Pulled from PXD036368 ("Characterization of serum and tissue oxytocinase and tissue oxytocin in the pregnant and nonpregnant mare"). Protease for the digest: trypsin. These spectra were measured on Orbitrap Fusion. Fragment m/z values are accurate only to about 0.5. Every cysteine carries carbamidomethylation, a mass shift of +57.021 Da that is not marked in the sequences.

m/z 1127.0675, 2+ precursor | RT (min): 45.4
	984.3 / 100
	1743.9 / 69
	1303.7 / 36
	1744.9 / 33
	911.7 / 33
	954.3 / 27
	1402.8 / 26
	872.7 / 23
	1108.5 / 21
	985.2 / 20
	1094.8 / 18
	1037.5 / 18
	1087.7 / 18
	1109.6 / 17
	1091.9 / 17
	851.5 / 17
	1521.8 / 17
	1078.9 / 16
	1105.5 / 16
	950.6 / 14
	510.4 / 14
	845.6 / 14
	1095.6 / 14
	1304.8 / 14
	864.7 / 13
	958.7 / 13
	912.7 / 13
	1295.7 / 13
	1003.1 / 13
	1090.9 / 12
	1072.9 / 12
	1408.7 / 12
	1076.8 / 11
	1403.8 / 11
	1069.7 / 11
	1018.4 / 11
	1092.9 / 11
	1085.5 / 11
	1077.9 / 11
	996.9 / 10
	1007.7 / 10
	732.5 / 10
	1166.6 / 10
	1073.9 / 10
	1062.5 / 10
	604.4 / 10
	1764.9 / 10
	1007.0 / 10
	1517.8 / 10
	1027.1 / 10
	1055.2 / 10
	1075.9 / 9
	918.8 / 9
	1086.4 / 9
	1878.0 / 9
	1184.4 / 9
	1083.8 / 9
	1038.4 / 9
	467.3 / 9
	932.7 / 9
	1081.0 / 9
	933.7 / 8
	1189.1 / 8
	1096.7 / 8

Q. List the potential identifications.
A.
  AKFYPEDVSEELIQDITQK [confident, 99%]

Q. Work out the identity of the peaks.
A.
ion	m/z
y5	604.4
y6	732.5
y7	845.6
y8	958.7
y9	1087.7
y11	1303.7
y12	1402.8
y13	1517.8
y15	1743.9
y15²⁺	872.7
y16²⁺	954.3
y18²⁺	1091.9
b4	510.4
b7	851.5
b8	950.6
b9	1037.5
b10	1166.6
b11	1295.7
b12	1408.7
b13	1521.8
b15	1764.9
b16	1878.0
b9 iso1	1038.4
y11 iso1	1304.8
y12 iso1	1403.8
y15 iso1	1744.9

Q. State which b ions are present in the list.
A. b4, b7, b8, b9, b10, b11, b12, b13, b15 and b16.

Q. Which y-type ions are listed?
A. y5, y6, y7, y8, y9, y11, y12, y13, y15, y16 and y18.

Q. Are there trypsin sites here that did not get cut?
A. Yes, 1: after K2.